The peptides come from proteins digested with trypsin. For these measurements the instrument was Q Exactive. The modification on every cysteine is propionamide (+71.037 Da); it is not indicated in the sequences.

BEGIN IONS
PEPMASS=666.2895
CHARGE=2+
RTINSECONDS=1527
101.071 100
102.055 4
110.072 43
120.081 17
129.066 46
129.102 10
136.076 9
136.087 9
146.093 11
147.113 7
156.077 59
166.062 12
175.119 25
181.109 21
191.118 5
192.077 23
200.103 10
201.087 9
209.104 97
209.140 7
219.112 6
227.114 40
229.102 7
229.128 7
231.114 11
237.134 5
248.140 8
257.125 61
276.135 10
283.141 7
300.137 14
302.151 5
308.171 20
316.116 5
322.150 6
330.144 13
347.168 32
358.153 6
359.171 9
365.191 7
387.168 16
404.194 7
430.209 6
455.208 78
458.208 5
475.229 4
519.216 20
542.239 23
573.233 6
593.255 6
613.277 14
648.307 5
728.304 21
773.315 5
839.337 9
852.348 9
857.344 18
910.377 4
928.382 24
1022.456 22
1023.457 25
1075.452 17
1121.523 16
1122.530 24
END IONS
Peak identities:
- a2, 101.071
- immonium E, 102.055
- immonium H, 110.072
- immonium F, 120.081
- b2, 129.066
- y1, 156.077
- internal FA-CO, 191.118
- internal AQ, 200.103
- internal AE, 201.087
- y2-H2O, 209.104
- internal FA, 219.112
- y2, 227.114
- internal PM, 229.102
- a3, 229.128
- internal QF-CO, 248.140
- b3, 257.125
- internal QF, 276.135
- internal PMA, 300.137
- internal AED, 316.116
- y3, 358.153
- b4-NH3, 387.168
- b4, 404.194
- y4, 455.208
- b5-NH3, 458.208
- b5, 475.229
- y5, 542.239
- y11-H2O(2+), 593.255
- y6, 613.277
- y7, 728.304
- b8-NH3, 773.315
- y8-H2O, 839.337
- y8, 857.344
- y9-H2O, 910.377
- y9, 928.382
- y10, 1075.452
Proposed peptide: GAQFAEDASPMAH
Confidence: near certain, 99%
Modified residues: none
Precursor error: +2.4 ppm
Backbone bonds with an ion: 11 of 12
Neutral mass: 1330.564 Da